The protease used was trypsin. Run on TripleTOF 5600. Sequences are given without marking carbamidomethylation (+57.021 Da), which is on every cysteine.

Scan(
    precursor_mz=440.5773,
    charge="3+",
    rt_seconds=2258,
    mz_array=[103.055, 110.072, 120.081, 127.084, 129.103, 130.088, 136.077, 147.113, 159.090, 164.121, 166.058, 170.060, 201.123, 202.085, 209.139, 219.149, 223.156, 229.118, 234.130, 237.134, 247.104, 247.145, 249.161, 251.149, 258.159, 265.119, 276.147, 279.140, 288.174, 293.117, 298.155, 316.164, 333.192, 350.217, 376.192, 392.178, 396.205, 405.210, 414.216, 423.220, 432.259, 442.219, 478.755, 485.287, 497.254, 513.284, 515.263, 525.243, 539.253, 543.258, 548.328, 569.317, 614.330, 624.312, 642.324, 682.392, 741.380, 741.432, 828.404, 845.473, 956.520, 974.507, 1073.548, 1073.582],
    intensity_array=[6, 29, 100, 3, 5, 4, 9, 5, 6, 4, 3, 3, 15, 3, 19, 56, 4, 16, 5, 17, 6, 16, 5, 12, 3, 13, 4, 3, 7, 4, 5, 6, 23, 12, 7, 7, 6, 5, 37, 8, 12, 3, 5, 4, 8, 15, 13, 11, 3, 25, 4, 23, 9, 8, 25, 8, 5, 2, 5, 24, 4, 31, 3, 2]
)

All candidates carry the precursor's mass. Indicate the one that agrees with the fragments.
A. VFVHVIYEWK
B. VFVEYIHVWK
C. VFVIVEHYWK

The answer is VFVEYIHVWK, option B.

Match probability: 99%
Explained peaks: H immonium 110.072, F immonium 120.081, y1-H2O 129.103, y1-NH3 130.088, Y immonium 136.077, y1 147.113, W immonium 159.090, internal VE-CO 201.123, internal HV-CO 209.139, a2 219.149, internal IH-CO 223.156, internal VE 229.118, internal HV 237.134, b2 247.145, internal IH 251.149, y2-NH3 316.164, y2 333.192, internal IHV 350.217, internal YIH 414.216, y3 432.259, y7-H2O(2+) 478.755, internal YIHV 513.284, internal FVEY 539.253, internal EYIH 543.258, y4 569.317, y5 682.392, y6 845.473, y7 974.507, y8 1073.582